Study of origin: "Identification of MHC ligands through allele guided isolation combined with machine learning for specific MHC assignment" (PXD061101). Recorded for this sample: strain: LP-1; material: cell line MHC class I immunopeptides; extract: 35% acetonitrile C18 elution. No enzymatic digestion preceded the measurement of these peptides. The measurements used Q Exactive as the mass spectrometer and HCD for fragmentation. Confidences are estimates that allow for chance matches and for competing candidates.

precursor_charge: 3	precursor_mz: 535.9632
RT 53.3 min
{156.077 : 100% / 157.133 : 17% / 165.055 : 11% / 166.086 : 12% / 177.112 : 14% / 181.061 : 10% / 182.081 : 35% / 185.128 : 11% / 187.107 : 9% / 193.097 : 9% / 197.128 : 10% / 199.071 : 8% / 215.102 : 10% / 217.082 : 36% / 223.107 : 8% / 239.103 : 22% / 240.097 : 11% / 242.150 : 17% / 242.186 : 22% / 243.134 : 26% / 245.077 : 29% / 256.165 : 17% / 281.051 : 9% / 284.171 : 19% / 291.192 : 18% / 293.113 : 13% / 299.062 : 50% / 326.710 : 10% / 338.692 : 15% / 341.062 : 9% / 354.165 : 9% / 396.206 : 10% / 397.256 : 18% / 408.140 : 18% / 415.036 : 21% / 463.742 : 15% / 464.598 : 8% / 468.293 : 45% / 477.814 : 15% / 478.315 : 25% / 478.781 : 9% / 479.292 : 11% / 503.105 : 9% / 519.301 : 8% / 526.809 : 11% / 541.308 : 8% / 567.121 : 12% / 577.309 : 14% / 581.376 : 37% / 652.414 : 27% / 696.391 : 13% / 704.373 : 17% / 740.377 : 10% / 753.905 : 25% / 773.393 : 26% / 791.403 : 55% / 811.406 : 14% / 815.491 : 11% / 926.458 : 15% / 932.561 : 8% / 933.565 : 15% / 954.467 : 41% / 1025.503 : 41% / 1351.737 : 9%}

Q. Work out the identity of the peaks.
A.
ion	m/z
y1 +H	156.077
y2 +K	284.171
y3 +L	397.256
y4 +A	468.293
y5 +L	581.376
y5++	291.192
y6 +A	652.414
y6++	326.710
y12++	696.391
y12+++	464.598
y13++ +D	753.905
b2 +VD	215.102
b5 +ARV	541.308
b6 +Y	704.373
b7 +S	791.403
b7++	396.206
b8 +Y	954.467
b9 +A	1025.503
b7-H2O	773.393
a2	187.107
int AL-CO	157.133
int AL	185.128
int LK	242.186
int ALA	256.165

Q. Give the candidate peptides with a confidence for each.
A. VDARVYSYALALKH [99%]